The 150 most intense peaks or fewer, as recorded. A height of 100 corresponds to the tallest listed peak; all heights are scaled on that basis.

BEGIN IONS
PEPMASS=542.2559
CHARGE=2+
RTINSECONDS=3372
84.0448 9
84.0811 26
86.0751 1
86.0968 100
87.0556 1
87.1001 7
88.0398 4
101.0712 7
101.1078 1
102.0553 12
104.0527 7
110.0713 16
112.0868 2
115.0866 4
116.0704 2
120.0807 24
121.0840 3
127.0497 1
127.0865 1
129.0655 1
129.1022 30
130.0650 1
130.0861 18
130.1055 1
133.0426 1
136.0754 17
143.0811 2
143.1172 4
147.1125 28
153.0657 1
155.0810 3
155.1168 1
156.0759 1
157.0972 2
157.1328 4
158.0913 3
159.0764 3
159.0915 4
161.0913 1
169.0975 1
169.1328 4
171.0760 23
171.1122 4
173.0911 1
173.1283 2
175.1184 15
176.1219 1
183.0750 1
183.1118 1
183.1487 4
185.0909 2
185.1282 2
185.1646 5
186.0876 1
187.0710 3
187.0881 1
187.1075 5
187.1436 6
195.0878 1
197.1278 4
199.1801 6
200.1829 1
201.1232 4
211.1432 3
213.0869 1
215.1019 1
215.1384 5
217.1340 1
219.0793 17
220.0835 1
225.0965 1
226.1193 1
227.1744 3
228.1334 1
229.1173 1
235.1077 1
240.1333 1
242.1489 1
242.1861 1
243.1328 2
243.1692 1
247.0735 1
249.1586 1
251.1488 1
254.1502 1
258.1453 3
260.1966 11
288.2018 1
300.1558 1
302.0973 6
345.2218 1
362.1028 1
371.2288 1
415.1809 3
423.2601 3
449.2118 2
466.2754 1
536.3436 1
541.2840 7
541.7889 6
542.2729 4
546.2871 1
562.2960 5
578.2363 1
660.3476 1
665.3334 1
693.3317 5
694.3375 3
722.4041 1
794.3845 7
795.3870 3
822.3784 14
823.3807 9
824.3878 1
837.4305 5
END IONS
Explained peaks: 86.10 (imm L/I); 129.10 (y1-H2O); 147.11 (y1); 84.08 (imm K-NH3); 130.09 (y1-NH3); 219.08 (a2); 136.08 (imm Y); 260.20 (y2); 87.10 (imm L/I isotope); 104.05 (imm M); 302.10 (DAD internal); 837.43 (y7); 88.04 (a1); 423.26 (y3); 415.18 (DADL internal); 536.34 (y4); 130.11 (y1-H2O isotope); 242.19 (y2-H2O); 300.16 (ADL internal); 247.07 (b2); 722.40 (y6); 220.08 (a2 isotope); 362.10 (b3); 243.17 (y2-NH3); 101.11 (imm K)
Assignment: DMDADLYLK
Reliability: confident, 99%
Elemental formula: C47H74N10O17S; Error: +1.7 ppm

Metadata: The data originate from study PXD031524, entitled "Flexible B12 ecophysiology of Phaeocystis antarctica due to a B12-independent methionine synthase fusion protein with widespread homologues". This sample is of Phaeocystis antarctica origin. Protein digestion was performed with trypsin. Run on Q Exactive.